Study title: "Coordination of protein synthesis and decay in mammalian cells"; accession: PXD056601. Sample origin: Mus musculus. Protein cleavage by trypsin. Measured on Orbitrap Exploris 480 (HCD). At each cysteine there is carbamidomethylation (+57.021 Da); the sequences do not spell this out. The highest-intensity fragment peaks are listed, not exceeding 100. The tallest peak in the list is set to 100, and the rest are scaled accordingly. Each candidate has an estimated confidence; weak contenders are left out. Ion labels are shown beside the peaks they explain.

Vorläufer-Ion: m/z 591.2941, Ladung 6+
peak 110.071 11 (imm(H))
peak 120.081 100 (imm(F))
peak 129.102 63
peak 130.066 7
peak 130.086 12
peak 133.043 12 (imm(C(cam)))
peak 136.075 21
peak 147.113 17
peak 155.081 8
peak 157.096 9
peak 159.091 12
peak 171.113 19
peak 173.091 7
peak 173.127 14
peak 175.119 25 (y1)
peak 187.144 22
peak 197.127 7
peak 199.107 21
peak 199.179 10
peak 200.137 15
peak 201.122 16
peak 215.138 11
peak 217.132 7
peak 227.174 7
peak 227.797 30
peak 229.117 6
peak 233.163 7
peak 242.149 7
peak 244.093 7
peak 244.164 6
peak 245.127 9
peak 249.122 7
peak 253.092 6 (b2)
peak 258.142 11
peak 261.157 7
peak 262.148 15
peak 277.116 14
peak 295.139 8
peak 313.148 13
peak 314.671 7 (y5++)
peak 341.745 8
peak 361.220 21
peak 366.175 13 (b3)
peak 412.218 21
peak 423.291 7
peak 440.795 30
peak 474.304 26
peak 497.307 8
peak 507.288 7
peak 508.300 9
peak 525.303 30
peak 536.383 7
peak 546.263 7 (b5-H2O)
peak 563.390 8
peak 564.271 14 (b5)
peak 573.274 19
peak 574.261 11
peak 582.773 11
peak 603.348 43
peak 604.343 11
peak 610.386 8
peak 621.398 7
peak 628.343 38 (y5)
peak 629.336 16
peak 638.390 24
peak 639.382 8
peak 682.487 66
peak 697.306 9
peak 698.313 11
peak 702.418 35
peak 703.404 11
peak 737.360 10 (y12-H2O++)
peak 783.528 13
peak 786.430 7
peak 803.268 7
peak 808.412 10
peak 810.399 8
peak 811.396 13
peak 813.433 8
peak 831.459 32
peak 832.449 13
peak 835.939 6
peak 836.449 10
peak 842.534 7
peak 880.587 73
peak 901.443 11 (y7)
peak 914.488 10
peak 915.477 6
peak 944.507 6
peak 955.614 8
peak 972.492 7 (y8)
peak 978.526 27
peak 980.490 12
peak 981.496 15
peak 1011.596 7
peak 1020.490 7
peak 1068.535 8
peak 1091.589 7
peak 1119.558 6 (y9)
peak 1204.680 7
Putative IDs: {"DHLPTPGEEPLILMCGPPPMIQFACLPNLER": "very likely"}
Cleavages seen: 8 of 30
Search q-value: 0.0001
Protein's organism: Mus musculus
Residues whose order the peaks leave open: D1-H2, P4-T5, P6-Q22, C25-L26, P27-E30